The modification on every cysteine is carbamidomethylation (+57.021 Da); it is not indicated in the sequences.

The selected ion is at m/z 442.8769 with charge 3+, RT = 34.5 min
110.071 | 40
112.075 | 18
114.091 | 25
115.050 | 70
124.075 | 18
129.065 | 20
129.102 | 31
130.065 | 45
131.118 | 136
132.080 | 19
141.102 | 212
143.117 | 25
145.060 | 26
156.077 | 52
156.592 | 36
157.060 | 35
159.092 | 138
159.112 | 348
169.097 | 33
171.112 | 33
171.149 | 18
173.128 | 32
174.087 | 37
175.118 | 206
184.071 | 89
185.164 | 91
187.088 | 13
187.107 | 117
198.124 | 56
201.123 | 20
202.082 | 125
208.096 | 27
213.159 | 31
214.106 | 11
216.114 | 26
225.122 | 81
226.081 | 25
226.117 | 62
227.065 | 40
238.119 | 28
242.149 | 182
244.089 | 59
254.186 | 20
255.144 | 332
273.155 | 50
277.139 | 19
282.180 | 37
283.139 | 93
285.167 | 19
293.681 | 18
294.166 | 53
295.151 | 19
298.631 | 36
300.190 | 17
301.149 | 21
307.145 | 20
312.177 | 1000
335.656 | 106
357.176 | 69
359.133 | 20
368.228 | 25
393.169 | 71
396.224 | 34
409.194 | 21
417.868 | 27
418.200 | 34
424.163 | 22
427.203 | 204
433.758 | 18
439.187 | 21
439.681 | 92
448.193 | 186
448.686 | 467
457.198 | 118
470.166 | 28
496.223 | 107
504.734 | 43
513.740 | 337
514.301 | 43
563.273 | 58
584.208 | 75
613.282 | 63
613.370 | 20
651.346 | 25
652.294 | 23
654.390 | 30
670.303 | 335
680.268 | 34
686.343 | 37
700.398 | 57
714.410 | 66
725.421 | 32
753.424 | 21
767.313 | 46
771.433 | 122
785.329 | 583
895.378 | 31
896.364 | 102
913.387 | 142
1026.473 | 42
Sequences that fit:
#1 GGSVLQDGWDHR | almost certain, 99%
Mods: none
Calculated monoisotopic mass: 1325.6113 Da
Error: -1.8 ppm
Matched intensity: 71%
Source protein: Lysozyme g-like protein 2 (LYG2, Q86SG7)
Taxon: Homo sapiens
Observed mass: 1325.609 Da
Order not fixed by the main ion series: none
Fragment matches:
ion	m/z
y(1)	175.118
y(2)	312.177
y(2)(2+)	156.592
y(3)	427.203
y(3)(2+)	214.106
y(4)	613.282
y(4)(2+)	307.145
y(5)	670.303
y(5)(2+)	335.656
y(6)	785.329
y(6)(2+)	393.169
y(7)	913.387
y(7)(2+)	457.198
y(8)	1026.473
y(8)(2+)	513.740
y(9)(2+)	563.273
b(2)	115.050
b(3)	202.082
b(4)	301.149
y(2)-18	294.166
y(2)-17	295.151
y(3)-18	409.194
y(4)-17(2+)	298.631
y(5)-18	652.294
y(6)-18	767.313
y(7)-18	895.378
y(7)-17	896.364
y(7)-18(2+)	448.193
y(7)-17(2+)	448.686
y(8)-18(2+)	504.734
b(3)-18	184.071
b(4)-18	283.139
b(5)-18	396.224
a(3)	174.087
a(4)	273.155
int. GS	145.060
int. SV-28	159.112
int. SV-18	169.097
int. VL-28	185.164
int. SV	187.107
int. VL	213.159
int. LQ	242.149
int. SVL-18	282.180
int. SVL	300.190
int. LQD	357.176
int. DGW	359.133
imm(H)	110.071
imm(W)	159.092

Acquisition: The origin of the sample is Homo sapiens. Fragmentation technique: HCD.